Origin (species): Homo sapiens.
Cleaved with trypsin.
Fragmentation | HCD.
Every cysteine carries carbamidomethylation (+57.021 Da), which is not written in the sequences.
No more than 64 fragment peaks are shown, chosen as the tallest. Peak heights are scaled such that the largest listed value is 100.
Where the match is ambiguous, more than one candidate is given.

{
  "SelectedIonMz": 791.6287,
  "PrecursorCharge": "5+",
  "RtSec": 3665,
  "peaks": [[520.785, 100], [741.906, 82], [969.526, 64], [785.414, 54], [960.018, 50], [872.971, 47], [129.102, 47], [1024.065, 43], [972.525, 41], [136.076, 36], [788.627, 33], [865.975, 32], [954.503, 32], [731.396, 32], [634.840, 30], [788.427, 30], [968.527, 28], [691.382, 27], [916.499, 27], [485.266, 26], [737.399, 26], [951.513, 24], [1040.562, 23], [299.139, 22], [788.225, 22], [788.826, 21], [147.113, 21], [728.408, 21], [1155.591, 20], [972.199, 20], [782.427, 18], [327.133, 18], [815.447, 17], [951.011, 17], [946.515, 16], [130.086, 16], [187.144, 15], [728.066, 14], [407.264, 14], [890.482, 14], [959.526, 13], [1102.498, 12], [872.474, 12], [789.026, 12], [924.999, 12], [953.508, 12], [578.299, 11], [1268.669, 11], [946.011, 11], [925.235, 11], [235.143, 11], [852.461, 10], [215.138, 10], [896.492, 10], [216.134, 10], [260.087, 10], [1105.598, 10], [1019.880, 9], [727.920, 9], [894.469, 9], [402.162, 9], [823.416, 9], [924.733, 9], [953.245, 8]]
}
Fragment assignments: [(147.113, "y1"), (407.264, "y3"), (815.447, "y6"), (872.474, "y7"), (969.526, "y8"), (485.266, "y8²⁺"), (1040.562, "y9"), (520.785, "y9²⁺"), (1155.591, "y10"), (578.299, "y10²⁺"), (1268.669, "y11"), (634.840, "y11²⁺"), (691.382, "y12²⁺"), (741.906, "y13²⁺"), (872.971, "y15²⁺"), (954.503, "y16²⁺"), (129.102, "y1-H2O"), (130.086, "y1-NH3"), (951.513, "y8-H2O"), (782.427, "y14-H2O²⁺"), (187.144, "internal IT-CO"), (215.138, "internal IT"), (216.134, "internal SK"), (299.139, "internal YY-CO"), (327.133, "internal YY"), (136.076, "imm Y")]
Best hit: (ac)-ERGITIDISLWKFETSKYYVTIIDAPGHRDFIK - 60%; else ERGITIDISLWK(ac)FETSKYYVTIIDAPGHRDFIK - 20%; else ERGITIDISLWKFETSK(ac)YYVTIIDAPGHRDFIK - 10%
These differ only in where the modification sits.
Measured neutral mass: 3953.107 Da